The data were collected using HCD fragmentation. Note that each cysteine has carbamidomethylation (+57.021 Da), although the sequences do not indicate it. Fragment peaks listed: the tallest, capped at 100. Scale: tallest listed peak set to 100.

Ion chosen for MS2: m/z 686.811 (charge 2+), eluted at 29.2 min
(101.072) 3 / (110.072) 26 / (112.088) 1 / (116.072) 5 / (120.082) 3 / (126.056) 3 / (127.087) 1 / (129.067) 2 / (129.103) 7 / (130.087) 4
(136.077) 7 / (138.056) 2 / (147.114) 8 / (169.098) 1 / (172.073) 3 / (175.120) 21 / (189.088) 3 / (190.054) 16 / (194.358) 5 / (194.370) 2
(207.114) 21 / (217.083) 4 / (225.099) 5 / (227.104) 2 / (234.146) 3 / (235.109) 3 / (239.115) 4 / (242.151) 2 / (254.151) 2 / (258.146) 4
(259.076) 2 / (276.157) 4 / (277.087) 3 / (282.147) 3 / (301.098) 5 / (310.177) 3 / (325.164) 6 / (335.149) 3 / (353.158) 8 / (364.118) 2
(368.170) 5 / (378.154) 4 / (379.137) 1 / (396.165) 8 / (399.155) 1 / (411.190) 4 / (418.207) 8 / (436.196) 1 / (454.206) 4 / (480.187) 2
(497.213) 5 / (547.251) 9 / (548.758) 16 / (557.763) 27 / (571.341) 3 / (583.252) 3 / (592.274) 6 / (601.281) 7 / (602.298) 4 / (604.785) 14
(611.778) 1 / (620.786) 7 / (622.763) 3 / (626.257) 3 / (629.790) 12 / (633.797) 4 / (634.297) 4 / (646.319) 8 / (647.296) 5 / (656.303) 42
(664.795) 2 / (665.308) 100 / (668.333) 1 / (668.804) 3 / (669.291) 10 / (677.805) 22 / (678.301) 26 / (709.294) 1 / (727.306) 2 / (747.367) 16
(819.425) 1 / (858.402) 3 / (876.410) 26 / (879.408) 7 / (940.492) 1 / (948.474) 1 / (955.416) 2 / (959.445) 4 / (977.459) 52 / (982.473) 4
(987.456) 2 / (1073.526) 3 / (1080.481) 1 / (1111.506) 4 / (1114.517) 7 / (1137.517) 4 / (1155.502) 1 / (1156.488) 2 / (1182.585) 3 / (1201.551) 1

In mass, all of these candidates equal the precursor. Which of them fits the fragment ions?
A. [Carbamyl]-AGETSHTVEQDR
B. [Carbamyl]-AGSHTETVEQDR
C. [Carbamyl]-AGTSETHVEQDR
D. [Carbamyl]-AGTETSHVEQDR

Answer: B

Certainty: 0.99
Peak annotations: y1 (175.12), y3 (418.21), y4 (547.25), y5 (646.32), y6 (747.37), y7 (876.41), y8 (977.46), y9 (1114.52), y9^2 (557.76), y10 (1201.55), y10^2 (601.28), y11^2 (629.79), b2 (172.07), b4 (396.17), b5 (497.21), b6 (626.26), b7 (727.31), b9 (955.42), y7-18 (858.40), y8-18 (959.45), y9-18^2 (548.76), y10-18^2 (592.27), y11-18^2 (620.79), b4-18 (378.15), b7-18 (709.29), a4 (368.17), p-18^2 (677.81), p-17^2 (678.30), SH internal (225.10), HT internal (239.12), immonium Q (101.07), immonium H (110.07), immonium R-17 (112.09)